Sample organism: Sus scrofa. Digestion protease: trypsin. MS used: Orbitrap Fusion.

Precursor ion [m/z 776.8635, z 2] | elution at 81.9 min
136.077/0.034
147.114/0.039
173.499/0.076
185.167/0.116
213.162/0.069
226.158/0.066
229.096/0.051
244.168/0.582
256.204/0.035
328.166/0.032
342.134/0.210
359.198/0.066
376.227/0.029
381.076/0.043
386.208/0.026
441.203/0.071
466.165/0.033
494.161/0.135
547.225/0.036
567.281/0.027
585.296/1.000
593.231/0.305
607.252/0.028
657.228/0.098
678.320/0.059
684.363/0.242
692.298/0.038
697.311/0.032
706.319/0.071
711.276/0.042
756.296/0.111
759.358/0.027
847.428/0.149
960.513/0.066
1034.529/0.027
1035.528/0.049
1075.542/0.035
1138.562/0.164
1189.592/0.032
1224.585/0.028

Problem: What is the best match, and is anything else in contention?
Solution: VLC(triox)GGDLYVPEDPK
Estimated probability: 0.90

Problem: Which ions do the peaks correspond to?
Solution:
  147.114 y1
  244.168 y2
  359.198 y3
  585.296 y5
  684.363 y6
  847.428 y7
  960.513 y8
  1075.542 y9
  1189.592 y11
  213.162 b2
  593.231 b6
  706.319 b7
  226.158 y2-H2O
  567.281 y5-H2O
  185.167 a2
  678.320 a7
  342.134 int PED
  376.227 int LYV
  381.076 int C(triox)GGD
  441.203 int VPED
  136.077 immonium Y

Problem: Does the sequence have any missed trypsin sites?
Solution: No, none.

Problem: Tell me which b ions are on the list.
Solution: b2, b6 and b7.